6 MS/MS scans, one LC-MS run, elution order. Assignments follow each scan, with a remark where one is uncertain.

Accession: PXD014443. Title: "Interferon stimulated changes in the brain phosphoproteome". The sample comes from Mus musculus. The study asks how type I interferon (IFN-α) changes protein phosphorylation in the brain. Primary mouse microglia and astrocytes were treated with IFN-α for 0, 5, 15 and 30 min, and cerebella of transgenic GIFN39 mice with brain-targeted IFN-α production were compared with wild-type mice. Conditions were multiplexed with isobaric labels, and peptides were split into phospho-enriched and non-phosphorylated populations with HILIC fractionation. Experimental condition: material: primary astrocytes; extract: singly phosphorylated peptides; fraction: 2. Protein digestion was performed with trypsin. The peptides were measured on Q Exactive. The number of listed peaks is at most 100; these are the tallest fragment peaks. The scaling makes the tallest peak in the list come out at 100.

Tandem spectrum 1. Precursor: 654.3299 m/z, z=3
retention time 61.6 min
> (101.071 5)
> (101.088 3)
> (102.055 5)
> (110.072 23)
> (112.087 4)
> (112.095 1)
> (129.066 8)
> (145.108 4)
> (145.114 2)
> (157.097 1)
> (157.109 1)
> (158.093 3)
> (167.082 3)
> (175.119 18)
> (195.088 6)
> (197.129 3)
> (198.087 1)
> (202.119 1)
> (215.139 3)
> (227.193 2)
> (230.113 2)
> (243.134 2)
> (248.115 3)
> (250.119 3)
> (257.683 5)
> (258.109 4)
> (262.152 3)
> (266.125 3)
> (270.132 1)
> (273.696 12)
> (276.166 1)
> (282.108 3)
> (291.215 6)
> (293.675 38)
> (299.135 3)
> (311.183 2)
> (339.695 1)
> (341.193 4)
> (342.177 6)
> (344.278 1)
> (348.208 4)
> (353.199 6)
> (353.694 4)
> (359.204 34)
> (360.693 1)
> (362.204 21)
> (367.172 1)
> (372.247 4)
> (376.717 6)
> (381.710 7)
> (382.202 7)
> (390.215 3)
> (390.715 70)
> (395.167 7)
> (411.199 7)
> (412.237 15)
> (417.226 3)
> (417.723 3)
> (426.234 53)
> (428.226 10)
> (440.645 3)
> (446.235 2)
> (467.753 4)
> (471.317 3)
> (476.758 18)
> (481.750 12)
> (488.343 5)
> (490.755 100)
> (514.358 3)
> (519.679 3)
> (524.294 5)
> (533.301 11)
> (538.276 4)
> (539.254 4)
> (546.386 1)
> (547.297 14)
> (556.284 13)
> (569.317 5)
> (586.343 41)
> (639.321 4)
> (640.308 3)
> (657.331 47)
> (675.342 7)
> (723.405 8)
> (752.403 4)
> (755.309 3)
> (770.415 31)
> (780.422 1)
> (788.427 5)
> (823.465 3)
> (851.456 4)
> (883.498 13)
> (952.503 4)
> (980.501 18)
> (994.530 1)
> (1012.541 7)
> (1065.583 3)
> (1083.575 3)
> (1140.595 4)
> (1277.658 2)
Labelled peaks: 101.071 [Q immonium]; 102.055 [E immonium]; 110.072 [H immonium]; 112.087 [R-NH3 immonium]; 129.066 [internal GA]; 145.108 [tag ion]; 157.109 [y1-H2O]; 158.093 [y1-NH3]; 175.119 [y1]; 195.088 [internal HG]; 197.129 [internal IT-H2O]; 202.119 [internal TQ-CO]; 215.139 [internal IT]; 230.113 [internal TQ]; 243.134 [internal EI]; 258.109 [internal GAE]; 262.152 [y2]; 266.125 [internal HGA]; 293.675 [b4^2]; 341.193 [y3-H2O]; 342.177 [y3-NH3]; 353.199 [b5-H2O^2]; 353.694 [b5-NH3^2]; 359.204 [y3]; 362.204 [b5^2]; 372.247 [b2]; 381.710 [b6-H2O^2]; 382.202 [b6-NH3^2]; 390.715 [b6^2]; 395.167 [internal HGAE]; 417.226 [b7-H2O^2]; 417.723 [b7-NH3^2]; 426.234 [b7^2]; 428.226 [y4-H3PO4]; 471.317 [b3]; 481.750 [b8-H2O^2]; 490.755 [b8^2]; 547.297 [b9^2]; 556.284 [y5-H3PO4]; 569.317 [b4-NH3]; 586.343 [b4]; 657.331 [y6-H3PO4]; 723.405 [b5]; 755.309 [y6]; 770.415 [y7-H3PO4]; 780.422 [b6]; 823.465 [a7]; 851.456 [b7]; 883.498 [y8-H3PO4]; 952.503 [a8]; 980.501 [b8]; 1012.541 [y9-H3PO4]; 1083.575 [y10-H3PO4]; 1140.595 [y11-H3PO4]; 1277.658 [y12-H3PO4]
What it could be:
- [+144.1021]-ARVDHGAEIITQS[+79.9663]PSR 0.95
Elemental formula: C76[13C]3H134N26[15N]O29P; Monoisotopic mass: 1959.9649 Da; Mass error: +1.5 ppm; Bond coverage: 12 of 15; Protein match: Microtubule-associated protein 2 (Map2, P20357)

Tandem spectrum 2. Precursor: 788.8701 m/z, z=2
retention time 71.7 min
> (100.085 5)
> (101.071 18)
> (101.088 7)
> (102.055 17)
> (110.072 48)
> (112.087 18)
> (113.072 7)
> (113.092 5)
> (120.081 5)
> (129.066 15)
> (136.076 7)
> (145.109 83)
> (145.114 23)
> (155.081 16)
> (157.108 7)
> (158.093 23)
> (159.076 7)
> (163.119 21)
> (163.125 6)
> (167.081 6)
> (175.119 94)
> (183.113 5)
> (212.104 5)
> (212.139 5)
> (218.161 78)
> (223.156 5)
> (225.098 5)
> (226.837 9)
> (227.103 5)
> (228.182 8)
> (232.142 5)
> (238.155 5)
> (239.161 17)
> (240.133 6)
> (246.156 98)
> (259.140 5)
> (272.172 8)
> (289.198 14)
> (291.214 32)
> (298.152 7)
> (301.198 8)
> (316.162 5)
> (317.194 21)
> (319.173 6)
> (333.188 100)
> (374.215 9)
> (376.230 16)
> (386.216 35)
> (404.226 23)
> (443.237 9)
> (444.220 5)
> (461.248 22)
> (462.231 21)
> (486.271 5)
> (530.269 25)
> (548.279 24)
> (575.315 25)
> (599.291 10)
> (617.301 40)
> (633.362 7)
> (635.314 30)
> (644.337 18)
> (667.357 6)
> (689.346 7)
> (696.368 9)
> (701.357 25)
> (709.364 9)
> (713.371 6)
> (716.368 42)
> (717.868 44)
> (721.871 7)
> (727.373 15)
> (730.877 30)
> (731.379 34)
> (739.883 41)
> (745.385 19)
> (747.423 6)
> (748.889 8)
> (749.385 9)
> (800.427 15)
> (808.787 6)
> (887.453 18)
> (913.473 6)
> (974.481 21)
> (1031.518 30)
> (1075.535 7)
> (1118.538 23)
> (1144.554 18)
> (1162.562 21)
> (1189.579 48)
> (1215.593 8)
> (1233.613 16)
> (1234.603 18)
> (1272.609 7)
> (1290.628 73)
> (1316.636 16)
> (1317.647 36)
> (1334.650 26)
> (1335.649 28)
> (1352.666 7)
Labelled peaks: 102.055 [E immonium]; 112.087 [R-NH3 immonium]; 145.109 [tag ion]; 157.108 [y1-H2O]; 158.093 [y1-NH3]; 159.076 [internal AS]; 175.119 [y1]; 218.161 [a1]; 246.156 [b1]; 259.140 [y2-NH3]; 289.198 [a2]; 316.162 [y3-NH3]; 317.194 [b2]; 333.188 [y3]; 376.230 [a3]; 386.216 [b3-H2O]; 404.226 [b3]; 443.237 [b4-H2O]; 444.220 [y4-H2O]; 461.248 [b4]; 462.231 [y4]; 530.269 [b5-H2O]; 548.279 [b5]; 575.315 [y5]; 617.301 [b6-H2O]; 635.314 [b6]; 644.337 [y6-H3PO4]; 716.368 [b7-H2O]; 739.883 [precursor-H3PO4^2]; 745.385 [y7-H3PO4]; 1075.535 [y11-H3PO4]; 1162.562 [y12-H3PO4]; 1233.613 [y13-H3PO4]
What it could be:
- [+144.1021]-TASGSSVTS[+79.9663]LEGTR 0.95
Elemental formula: C57[13C]3H106N18[15N]O28P; Monoisotopic mass: 1575.7263 Da; Mass error: -0.4 ppm; Bond coverage: 10 of 13; Protein match: Protein NDRG1 (Ndrg1, Q62433)

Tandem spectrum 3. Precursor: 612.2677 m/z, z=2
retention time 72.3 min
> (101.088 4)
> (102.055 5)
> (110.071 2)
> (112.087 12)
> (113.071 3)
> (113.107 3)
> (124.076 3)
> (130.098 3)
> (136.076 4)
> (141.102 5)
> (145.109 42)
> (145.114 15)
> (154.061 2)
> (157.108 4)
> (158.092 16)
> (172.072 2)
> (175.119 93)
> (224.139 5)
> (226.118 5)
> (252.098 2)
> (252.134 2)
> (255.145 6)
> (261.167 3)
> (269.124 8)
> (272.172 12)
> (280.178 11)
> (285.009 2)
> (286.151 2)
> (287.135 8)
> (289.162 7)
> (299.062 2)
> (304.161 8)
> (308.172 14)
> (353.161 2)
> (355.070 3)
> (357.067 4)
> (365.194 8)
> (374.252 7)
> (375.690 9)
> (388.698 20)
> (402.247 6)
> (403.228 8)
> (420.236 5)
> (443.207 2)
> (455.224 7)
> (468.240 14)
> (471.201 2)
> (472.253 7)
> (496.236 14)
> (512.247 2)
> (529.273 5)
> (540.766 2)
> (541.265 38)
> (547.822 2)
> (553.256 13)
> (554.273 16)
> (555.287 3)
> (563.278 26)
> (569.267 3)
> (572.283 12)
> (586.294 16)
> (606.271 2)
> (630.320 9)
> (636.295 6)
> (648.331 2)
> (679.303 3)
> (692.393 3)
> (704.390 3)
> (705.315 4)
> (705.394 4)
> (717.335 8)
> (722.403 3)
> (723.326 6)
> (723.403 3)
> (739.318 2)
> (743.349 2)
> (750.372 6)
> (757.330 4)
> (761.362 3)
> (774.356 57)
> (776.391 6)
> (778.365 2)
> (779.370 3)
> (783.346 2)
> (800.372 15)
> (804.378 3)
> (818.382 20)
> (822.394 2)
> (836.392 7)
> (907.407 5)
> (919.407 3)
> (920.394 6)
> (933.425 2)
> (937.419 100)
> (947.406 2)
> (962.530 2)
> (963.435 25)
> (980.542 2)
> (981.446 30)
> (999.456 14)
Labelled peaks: 102.055 [E immonium]; 112.087 [R-NH3 immonium]; 136.076 [Y immonium]; 145.109 [tag ion]; 157.108 [y1-H2O]; 158.092 [y1-NH3]; 175.119 [y1]; 280.178 [a1]; 286.151 [y2-H2O]; 287.135 [y2-NH3]; 304.161 [y2]; 308.172 [b1]; 365.194 [b2]; 403.228 [y3]; 468.240 [a3]; 472.253 [y4-H3PO4]; 496.236 [b3]; 553.256 [b4]; 563.278 [precursor-H3PO4^2]; 630.320 [y6-H3PO4]; 636.295 [b5-H2O]; 723.326 [b6-H3PO4]; 761.362 [y7-H3PO4]; 818.382 [y8-H3PO4]; 822.394 [b7-H3PO4]
What it could be:
- [+144.1021]-YGMGTS[+79.9663]VER 0.90
- [+144.1021]-YGMGT[+79.9663]SVER 0.10
The site of the modification is ambiguous.
Elemental formula: C45[13C]3H79N13[15N]O19PS; Monoisotopic mass: 1222.5175 Da; Mass error: +2.7 ppm; Bond coverage: 7 of 8; Protein match: Pyruvate dehydrogenase E1 component subunit alpha, somatic form, mitochondrial (Pdha1, P35486)

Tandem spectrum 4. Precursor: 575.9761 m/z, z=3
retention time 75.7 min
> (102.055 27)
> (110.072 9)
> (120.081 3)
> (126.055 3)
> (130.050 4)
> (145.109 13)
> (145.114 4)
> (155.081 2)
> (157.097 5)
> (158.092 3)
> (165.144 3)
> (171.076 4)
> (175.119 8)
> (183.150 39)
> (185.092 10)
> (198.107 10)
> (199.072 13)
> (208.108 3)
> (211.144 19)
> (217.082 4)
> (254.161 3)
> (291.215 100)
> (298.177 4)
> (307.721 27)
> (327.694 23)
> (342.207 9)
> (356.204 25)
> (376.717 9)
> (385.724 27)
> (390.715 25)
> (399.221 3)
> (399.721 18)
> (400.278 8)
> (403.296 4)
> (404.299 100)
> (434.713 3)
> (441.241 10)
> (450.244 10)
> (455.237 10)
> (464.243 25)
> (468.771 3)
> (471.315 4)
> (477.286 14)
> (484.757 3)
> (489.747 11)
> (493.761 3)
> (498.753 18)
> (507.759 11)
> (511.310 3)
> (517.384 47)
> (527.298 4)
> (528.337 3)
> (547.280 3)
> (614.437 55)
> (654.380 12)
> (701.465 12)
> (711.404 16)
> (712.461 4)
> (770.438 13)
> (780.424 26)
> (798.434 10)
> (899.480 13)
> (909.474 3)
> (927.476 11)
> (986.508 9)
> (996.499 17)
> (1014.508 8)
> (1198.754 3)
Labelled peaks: 102.055 [E immonium]; 145.109 [tag ion]; 157.097 [internal SP-CO]; 183.150 [internal PL-CO]; 185.092 [internal SP]; 199.072 [internal SE-H2O]; 211.144 [internal PL]; 217.082 [internal SE]; 291.215 [y1]; 298.177 [internal SPL]; 307.721 [y4^2]; 327.694 [b6-H3PO4^2]; 356.204 [b7-H3PO4^2]; 399.721 [b8-H3PO4^2]; 400.278 [b2]; 404.299 [y2]; 464.243 [b9-H3PO4^2]; 471.315 [b3]; 507.759 [b10-H3PO4^2]; 511.310 [b4-NH3]; 517.384 [y3]; 528.337 [b4]; 614.437 [y4]; 654.380 [b6-H3PO4]; 701.465 [y5]; 711.404 [b7-H3PO4]; 798.434 [b8-H3PO4]; 927.476 [b9-H3PO4]; 1014.508 [b10-H3PO4]
What it could be:
- [+144.1021]-RVAGGS[+79.9663]GSESPLLK[+144.1021] 0.98
Elemental formula: C65[13C]6H125N20[15N]2O25P; Monoisotopic mass: 1724.9066 Da; Mass error: -0.1 ppm; Bond coverage: 8 of 13; Protein match: Phosphatidylserine synthase 2 (Ptdss2, Q9Z1X2)

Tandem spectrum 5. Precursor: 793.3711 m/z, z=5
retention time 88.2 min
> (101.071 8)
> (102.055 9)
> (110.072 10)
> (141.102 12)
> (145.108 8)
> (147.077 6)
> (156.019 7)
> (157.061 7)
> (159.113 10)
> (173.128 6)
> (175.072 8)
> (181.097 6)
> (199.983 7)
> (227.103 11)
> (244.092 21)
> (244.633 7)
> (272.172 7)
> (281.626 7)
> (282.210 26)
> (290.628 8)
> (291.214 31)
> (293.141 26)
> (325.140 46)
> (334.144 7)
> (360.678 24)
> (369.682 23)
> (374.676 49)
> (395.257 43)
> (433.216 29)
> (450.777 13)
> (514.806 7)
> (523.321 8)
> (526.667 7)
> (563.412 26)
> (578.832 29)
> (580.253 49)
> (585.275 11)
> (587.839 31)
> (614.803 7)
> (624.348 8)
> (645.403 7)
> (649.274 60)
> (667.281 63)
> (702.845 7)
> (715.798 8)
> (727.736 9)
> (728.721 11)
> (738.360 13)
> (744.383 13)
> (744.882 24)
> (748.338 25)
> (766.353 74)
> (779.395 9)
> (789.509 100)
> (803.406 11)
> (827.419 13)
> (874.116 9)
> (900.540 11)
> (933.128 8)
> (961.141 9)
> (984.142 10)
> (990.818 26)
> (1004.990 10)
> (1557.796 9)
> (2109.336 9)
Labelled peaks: 101.071 [Q immonium]; 102.055 [E immonium]; 145.108 [tag ion]; 147.077 [internal SS-CO]; 157.061 [internal SS-H2O]; 175.072 [internal SS]; 227.103 [internal PE]; 244.092 [internal DQ]; 282.210 [y2^2]; 291.214 [y1]; 334.144 [internal M[+15.9949]SV]; 395.257 [y4^2]; 433.216 [b4]; 450.777 [y5-NH3^2]; 514.806 [y6-NH3^2]; 523.321 [y6^2]; 563.412 [y2]; 578.832 [y7-H2O^2]; 580.253 [b5]; 587.839 [y7^2]; 649.274 [b6-H2O]; 667.281 [b6]; 738.360 [a7]; 744.383 [y10-H3PO4^2]; 748.338 [b7-H2O]; 766.353 [b7]; 789.509 [y4]; 900.540 [y5-NH3]
What it could be:
- [+144.1021]-SGSGM[+15.9949]SVISSSSVDQRLPEEPSS[+79.9663]EDEQQPEK[+144.1021]K[+144.1021] 0.35
- [+144.1021]-SGSGM[+15.9949]SVIS[+79.9663]SSSVDQRLPEEPSSEDEQQPEK[+144.1021]K[+144.1021] 0.20
- [+144.1021]-SGSGM[+15.9949]SVISS[+79.9663]SSVDQRLPEEPSSEDEQQPEK[+144.1021]K[+144.1021] 0.15
- [+144.1021]-SGSGM[+15.9949]SVISSS[+79.9663]SVDQRLPEEPSSEDEQQPEK[+144.1021]K[+144.1021] 0.10
The site of the modification is ambiguous.

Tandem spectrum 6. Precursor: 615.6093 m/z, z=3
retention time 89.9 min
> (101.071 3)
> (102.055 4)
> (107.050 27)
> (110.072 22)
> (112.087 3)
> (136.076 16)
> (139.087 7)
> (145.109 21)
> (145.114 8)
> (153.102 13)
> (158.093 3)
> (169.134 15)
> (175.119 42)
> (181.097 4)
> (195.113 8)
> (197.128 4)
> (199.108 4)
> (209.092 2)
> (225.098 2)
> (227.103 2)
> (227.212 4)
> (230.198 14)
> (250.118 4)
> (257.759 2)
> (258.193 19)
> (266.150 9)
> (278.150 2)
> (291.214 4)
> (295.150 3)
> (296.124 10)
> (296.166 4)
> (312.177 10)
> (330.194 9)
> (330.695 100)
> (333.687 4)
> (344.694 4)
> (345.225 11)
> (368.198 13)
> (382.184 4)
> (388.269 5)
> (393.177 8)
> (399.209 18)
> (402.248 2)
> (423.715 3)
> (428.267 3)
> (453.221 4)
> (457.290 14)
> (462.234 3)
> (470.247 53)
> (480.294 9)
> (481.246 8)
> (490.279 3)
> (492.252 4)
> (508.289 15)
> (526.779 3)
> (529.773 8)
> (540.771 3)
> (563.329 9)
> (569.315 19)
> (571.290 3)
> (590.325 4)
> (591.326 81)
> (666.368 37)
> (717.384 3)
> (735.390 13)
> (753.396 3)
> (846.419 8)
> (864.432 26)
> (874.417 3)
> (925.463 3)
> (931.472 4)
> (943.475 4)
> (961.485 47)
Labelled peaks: 102.055 [E immonium]; 110.072 [H immonium]; 112.087 [R-NH3 immonium]; 136.076 [Y immonium]; 145.109 [tag ion]; 158.093 [y1-NH3]; 169.134 [internal PV-CO]; 175.119 [y1]; 195.113 [internal PP]; 197.128 [internal PV]; 199.108 [internal PE-CO]; 209.092 [internal PE-H2O]; 225.098 [internal SH]; 227.103 [internal PE]; 230.198 [a1]; 258.193 [b1]; 295.150 [y2-NH3]; 312.177 [y2]; 333.687 [y6^2]; 345.225 [b2]; 368.198 [y7-H3PO4^2]; 382.184 [y3-NH3]; 399.209 [y3]; 453.221 [y4-NH3]; 470.247 [y4]; 480.294 [a3]; 481.246 [y9-H3PO4^2]; 490.279 [b3-H2O]; 508.289 [b3]; 529.773 [y10-H3PO4^2]; 569.315 [y5]; 591.326 [b4-H3PO4]; 666.368 [y6]; 735.390 [y7-H3PO4]; 864.432 [y8-H3PO4]; 961.485 [y9-H3PO4]
What it could be:
- [+144.1021]-ISYT[+79.9663]PPES[+79.9663]PVASHR 0.99
Elemental formula: C72[13C]3H119N20[15N]O29P2; Monoisotopic mass: 1843.8029 Da; Mass error: +1.7 ppm; Bond coverage: 9 of 13; Protein match: Transcription factor ETV6 (Etv6, P97360)